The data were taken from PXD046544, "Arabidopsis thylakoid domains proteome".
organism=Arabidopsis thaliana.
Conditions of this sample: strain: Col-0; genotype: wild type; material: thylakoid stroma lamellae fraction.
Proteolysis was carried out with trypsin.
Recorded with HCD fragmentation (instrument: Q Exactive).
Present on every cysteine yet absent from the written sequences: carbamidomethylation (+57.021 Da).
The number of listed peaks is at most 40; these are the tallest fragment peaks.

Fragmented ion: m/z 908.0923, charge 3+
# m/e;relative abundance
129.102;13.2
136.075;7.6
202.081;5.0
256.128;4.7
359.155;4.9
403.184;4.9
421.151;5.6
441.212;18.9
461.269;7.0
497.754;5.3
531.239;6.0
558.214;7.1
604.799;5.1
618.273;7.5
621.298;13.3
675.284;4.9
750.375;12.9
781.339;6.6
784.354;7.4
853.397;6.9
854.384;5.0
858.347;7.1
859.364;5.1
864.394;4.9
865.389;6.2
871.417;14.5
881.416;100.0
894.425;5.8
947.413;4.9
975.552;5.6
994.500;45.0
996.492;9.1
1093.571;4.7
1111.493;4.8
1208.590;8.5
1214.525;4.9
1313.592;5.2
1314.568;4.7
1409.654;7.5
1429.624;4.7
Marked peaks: 129.102 y1-H2O | 136.075 Imm-Y | 202.081 SN internal | 256.128 b3-H2O | 359.155 TEQ internal | 403.184 b4 | 421.151 PYC internal | 441.212 y7²⁺ | 461.269 y4 | 497.754 y8²⁺ | 531.239 b5 | 618.273 b6 | 621.298 y5 | 675.284 b7 | 784.354 y6 | 853.397 b9-H2O | 854.384 b9-NH3 | 864.394 y7-NH3 | 871.417 b9 | 881.416 y7 | 994.500 y8 | 1093.571 y9 | 1214.525 b13 | 1313.592 b14 | 1409.654 y12
Top candidate: ATTEQSGPVGGDNVDSNVLPYCSINK - almost certain
Elemental formula: C113H180N32O44S
Calculated monoisotopic mass: 2721.2552 Da
Mass error: -0.0 ppm
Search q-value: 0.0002